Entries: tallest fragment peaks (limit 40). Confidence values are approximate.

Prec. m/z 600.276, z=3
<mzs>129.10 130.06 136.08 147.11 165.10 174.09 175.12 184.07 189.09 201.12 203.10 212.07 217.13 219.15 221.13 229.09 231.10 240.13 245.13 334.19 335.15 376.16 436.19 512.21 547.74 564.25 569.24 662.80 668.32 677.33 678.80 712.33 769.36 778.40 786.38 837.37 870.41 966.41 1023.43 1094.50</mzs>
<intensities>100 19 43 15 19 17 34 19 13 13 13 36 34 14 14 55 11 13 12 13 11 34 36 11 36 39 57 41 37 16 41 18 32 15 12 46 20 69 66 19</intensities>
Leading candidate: NNFVTEKEC[+57.0215]LQTC[+57.0215]R, near certain, 99%
Elemental formula: C73H119N23O26S2
Calculated mass: 1797.8138 Da
Bond coverage: 11 of 13
Source protein: Protein AMBP (AMBP, P02760)
Precursor neutral mass: 1797.806 Da
Specificity: one end was not made by the enzyme
Fragment matches:
y1 175.12
y2 335.15
y3 436.19
y4 564.25
y5 677.33
y6 837.37
y7 966.41
y8 1094.50
y10^2 662.80
y11^2 712.33
b2 229.09
b3 376.16
b2-NH3 212.07

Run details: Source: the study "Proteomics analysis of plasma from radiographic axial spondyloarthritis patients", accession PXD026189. The sample was prepared from Homo sapiens. Sample details: material: depleted plasma; treatment: adalimumab; clinical group: axial spondyloarthritis, non-responder. Digestion protease: trypsin. The experiment used Q Exactive HF as its mass spectrometer.